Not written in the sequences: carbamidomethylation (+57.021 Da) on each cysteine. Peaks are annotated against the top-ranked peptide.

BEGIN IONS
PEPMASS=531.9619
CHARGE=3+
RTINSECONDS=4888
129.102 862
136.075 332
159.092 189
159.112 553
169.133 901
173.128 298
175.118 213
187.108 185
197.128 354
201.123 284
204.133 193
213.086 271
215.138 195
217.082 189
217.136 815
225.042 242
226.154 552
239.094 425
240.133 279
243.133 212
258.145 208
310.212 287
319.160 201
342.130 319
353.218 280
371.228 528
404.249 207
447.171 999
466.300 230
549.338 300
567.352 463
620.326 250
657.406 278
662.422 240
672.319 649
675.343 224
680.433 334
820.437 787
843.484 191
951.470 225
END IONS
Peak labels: {"y4+": 447.17, "y6+ +PK": 672.32, "b2+ +EK": 258.15, "b3+ +I": 371.23, "b5+ +PV": 567.35, "b6+ +I": 680.43, "y2-H2O+": 217.08, "b2-H2O+": 240.13, "b3-H2O+": 353.22, "b5-H2O+": 549.34, "b6-H2O+": 662.42, "internal-IPV": 310.21, "internal-PDE": 342.13}
Shortlist: {"EKIPVILEPKPDES": 0.90}
Molecular formula: C72H120N16O24 | Theoretical neutral mass: 1592.8661 Da | Error: -1.4 ppm | Share of listed intensity explained: 34% | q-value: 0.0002 | Observed mass: 1592.864 Da | Order not fixed by the main ion series: E1-K2, P4-V5, L7-E8, P9-K10, P11-S14

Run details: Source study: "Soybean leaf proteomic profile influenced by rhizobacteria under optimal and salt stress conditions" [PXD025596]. Taxonomy: Glycine max. Sample details: material: leaf; setting: growth chamber, vermiculite; time: 28 days after planting. Enzyme used for proteolysis: trypsin. Spectrometer: Q Exactive HF.